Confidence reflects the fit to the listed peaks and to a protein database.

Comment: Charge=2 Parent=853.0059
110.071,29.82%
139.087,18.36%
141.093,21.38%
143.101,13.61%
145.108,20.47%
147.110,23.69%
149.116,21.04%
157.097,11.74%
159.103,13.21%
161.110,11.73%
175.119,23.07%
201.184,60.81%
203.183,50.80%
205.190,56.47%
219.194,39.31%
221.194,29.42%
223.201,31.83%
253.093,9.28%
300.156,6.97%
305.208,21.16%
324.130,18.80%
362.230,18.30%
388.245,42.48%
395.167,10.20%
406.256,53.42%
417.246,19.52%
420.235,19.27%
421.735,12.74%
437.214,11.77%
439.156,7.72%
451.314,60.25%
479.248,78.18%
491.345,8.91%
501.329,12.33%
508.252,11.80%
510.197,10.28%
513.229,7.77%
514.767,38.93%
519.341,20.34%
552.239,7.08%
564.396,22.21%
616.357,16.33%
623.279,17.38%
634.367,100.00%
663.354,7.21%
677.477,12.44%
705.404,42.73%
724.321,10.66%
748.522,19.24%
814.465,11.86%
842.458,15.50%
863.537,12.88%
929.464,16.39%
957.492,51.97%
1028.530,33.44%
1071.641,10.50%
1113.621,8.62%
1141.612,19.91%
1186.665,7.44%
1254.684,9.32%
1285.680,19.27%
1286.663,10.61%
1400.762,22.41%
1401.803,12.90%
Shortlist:
#1 [+304.2054]-TIDAHDALLK[+304.2054], very strong, 99%
Precursor error: -3.5 ppm
Cleavages seen: 9 of 9
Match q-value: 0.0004
Source protein: Protein fucoxanthin chlorophyll a/c protein (PTTT1_LOCUS15975, A0A8J9X5E0)
Residues: 105-114
Protein's organism: Phaeodactylum tricornutum
Peak labels:
  634.367 b3
  479.248 b6 2+
  451.314 y1
  406.256 b1
  957.492 b6
  705.404 b4
  514.767 b7 2+
  1028.530 b7
  110.071 immonium H
  564.396 y2
  305.208 whole tag
  519.341 b2
  1141.612 b8
  748.522 y4
  324.130 internal-DAH
  616.357 b3-H2O
  842.458 b5
  863.537 y5
  421.735 b5 2+
  677.477 y3
  501.329 b2-H2O
  814.465 a5
  437.214 internal-IDAH
  1071.641 y7
  395.167 internal-AHDA
  1254.684 b9
  253.093 internal-HD
  491.345 a2
  1113.621 a8
  439.156 internal-DAHD
  1186.665 y8
  300.156 internal-IDA

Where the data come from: Taxon: Phaeodactylum tricornutum. Conditions of this sample: material: cells. The proteins were cleaved with trypsin. Data acquired on LTQ Orbitrap Velos.